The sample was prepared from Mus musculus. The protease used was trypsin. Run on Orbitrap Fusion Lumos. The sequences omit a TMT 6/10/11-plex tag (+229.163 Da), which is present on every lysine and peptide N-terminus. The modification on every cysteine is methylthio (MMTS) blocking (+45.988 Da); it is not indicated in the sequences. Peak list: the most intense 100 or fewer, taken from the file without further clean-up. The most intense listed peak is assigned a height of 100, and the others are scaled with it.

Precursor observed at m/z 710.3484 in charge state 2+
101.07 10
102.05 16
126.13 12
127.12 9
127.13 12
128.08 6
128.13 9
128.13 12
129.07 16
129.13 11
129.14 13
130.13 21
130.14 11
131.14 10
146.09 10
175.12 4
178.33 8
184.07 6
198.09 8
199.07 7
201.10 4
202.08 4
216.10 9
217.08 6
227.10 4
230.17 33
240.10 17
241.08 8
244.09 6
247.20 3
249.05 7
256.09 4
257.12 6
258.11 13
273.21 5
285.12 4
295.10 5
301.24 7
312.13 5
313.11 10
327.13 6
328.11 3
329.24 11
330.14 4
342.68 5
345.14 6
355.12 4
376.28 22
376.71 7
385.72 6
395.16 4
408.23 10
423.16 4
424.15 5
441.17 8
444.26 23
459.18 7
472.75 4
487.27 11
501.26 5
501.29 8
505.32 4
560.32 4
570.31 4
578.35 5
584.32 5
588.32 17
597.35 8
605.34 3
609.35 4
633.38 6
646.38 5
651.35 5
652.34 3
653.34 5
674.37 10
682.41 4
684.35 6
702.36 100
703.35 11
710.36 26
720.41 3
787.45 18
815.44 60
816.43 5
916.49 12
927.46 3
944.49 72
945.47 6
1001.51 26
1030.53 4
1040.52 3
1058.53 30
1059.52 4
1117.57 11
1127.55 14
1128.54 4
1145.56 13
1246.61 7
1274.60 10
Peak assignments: b1 +V (329.24); b2 +D (444.26); b3 +G (501.29); b4 +S (588.32); b5 +N (702.36); b6 +L (815.44); b7 +E (944.49); b8 +G (1001.51); b9 +G (1058.53); b10 +S (1145.56); y1-H2O (129.07); y2-H2O (257.12); y2-NH3 (258.11); y3-NH3 (345.14); y5-NH3 (459.18); b4-H2O (570.31); b5-H2O (684.35); b7-NH3 (927.46); b9-H2O (1040.52); b10-H2O (1127.55); b10-NH3 (1128.54); a1 (301.24); a4 (560.32); a5 (674.37); a6 (787.45); a7 (916.49); a9 (1030.53); a10 (1117.57); int(SN-H2O) (184.07); int(SQ-H2O) (198.09); int(SN) (202.08); int(SQ) (216.10); int(EGG) (244.09); int(GGSQ) (330.14); Imm-Q (101.07); Imm-E (102.05); intact tag (230.17); reporter ion (126.13); reporter ion (127.12); reporter ion (127.13); reporter ion (128.13); reporter ion (128.13); reporter ion (129.13); reporter ion (129.14); reporter ion (130.13); reporter ion (130.14); reporter ion (131.14)
Candidate: VDGSNLEGGSQQ
P(correct): 0.99
Next best: none
Modifications: only the fixed ones; Molecular formula: C54[13C]4H95N16[15N]O24; Calculated mass: 1418.6840 Da; Intensity explained: 67%; Specificity: one end was not made by the enzyme